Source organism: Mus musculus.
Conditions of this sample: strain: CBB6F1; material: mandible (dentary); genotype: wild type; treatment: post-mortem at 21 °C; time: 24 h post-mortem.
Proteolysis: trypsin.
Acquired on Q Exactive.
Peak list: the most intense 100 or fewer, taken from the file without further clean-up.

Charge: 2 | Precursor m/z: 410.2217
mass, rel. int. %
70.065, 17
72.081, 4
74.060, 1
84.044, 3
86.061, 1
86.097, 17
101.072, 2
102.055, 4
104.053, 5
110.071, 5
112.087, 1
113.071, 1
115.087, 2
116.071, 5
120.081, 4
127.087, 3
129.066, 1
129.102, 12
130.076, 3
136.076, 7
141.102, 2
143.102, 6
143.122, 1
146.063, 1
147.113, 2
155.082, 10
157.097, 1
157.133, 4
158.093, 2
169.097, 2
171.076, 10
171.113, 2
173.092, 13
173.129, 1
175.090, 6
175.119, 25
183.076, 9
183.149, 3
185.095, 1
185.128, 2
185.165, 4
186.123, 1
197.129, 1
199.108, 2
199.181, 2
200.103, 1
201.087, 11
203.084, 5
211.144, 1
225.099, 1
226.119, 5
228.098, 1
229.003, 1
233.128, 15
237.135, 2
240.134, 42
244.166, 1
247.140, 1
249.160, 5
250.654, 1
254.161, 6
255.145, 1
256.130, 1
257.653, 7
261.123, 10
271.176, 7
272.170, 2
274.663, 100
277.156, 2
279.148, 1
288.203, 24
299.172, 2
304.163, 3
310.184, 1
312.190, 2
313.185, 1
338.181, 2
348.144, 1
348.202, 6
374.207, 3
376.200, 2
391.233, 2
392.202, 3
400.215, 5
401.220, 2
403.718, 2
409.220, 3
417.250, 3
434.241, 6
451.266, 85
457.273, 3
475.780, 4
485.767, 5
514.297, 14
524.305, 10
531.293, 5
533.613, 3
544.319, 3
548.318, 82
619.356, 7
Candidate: EAAPYLR [0.98]
Modified residues: none
Precursor error: +0.2 ppm
Backbone bonds with an ion: 5 of 6
Peptide ends: one end was not made by the enzyme
Order taken from the database: E1-A2
Ion assignments: 175.119 (y(1)), 288.203 (y(2)), 451.266 (y(3)), 548.318 (y(4)), 274.663 (y(4) 2+), 619.356 (y(5)), 310.184 (y(5) 2+), 201.087 (b(2)), 158.093 (y(1)-NH3), 271.176 (y(2)-NH3), 434.241 (y(3)-NH3), 531.293 (y(4)-NH3), 183.076 (b(2)-H2O), 102.055 (a(1)), 173.092 (a(2)), 141.102 (internal AP-CO), 169.097 (internal AP), 233.128 (internal PY-CO), 240.134 (internal AAP), 249.160 (internal YL-CO), 261.123 (internal PY), 277.156 (internal YL), 374.207 (internal PYL), 70.065 (immonium P), 84.044 (immonium E-H2O), 86.097 (immonium L/I), 112.087 (immonium R-NH3), 136.076 (immonium Y)